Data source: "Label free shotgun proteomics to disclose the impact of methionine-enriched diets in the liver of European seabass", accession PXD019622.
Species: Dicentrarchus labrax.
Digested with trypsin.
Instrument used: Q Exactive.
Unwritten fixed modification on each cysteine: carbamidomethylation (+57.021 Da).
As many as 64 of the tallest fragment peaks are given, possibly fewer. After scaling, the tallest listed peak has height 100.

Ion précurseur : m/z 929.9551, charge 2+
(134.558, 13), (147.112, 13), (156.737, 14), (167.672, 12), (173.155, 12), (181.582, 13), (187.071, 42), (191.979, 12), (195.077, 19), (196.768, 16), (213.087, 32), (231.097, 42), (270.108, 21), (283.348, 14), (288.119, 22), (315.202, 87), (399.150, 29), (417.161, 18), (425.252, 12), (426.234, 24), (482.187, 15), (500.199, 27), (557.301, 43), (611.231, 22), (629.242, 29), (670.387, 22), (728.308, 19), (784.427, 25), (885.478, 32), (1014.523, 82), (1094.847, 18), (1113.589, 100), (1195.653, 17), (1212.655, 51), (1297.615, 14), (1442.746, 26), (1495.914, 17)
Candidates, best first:
1. ETGETEVVETNINQPAK, probability 99%
PTMs: none
Chemical formula: C77H127N21O32
Calculated mass: 1857.8956 Da
Precursor error: +0.0 ppm
Bond coverage: 12 of 16
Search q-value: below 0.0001
Protein: Dihydropyrimidine dehydrogenase [NADP(+)] (dpydb, A0A8C4DAH5)
Residues: 895-911
Measured neutral mass: 1857.896 Da
Residues whose order the peaks leave open: E1-T2, T5-E6, N13-Q14, P15-A16
Fragment matches: y1 147.11, y3 315.20, y5 557.30, y6 670.39, y7 784.43, y8 885.48, y9 1014.52, y10 1113.59, y11 1212.66, y13 1442.75, b2 231.10, b3 288.12, b4 417.16, y4-H2O 425.25, y4-NH3 426.23, b2-H2O 213.09, b3-H2O 270.11, b4-H2O 399.15, b5-H2O 500.20, b6-H2O 629.24, b7-H2O 728.31, internal GE 187.07